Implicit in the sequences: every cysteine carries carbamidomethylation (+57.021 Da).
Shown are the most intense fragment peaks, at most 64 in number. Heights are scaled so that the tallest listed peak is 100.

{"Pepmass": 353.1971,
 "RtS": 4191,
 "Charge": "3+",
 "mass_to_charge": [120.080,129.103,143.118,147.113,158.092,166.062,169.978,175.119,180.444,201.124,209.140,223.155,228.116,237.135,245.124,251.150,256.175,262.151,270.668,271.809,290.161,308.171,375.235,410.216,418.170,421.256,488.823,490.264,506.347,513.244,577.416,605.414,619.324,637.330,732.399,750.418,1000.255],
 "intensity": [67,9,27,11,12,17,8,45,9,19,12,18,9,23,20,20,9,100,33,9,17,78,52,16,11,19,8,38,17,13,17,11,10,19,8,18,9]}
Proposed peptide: AVHLFDLSR
Probability correct: 0.99
Calculated monoisotopic mass: 1056.5716 Da
Mass error: -2.0 ppm
Intensity explained: 76%
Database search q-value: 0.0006
Organism: Cupriavidus metallidurans
Observed mass: 1056.569 Da
Fragment matches:
mz,ion
175.12,y1 +R
262.15,y2 +S
375.24,y3 +L
490.26,y4 +D
637.33,y5 +F
750.42,y6 +L
308.17,b3 +AVH
421.26,b4 +L
158.09,y1-NH3
245.12,y2-NH3
619.32,y5-H2O
732.40,y6-H2O
290.16,b3-H2O
143.12,a2
201.12,int LS
209.14,int VH-CO
223.16,int HL-CO
237.14,int VH
251.15,int HL
513.24,int HLFD
120.08,imm F

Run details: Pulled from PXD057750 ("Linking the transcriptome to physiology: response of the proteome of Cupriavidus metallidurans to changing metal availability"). organism=Cupriavidus metallidurans CH34. Sample conditions: medium: Tris-buffered mineral salt medium with sodium gluconate. Digestion enzyme: trypsin. Fragmentation: HCD; instrument: Orbitrap Exploris 480.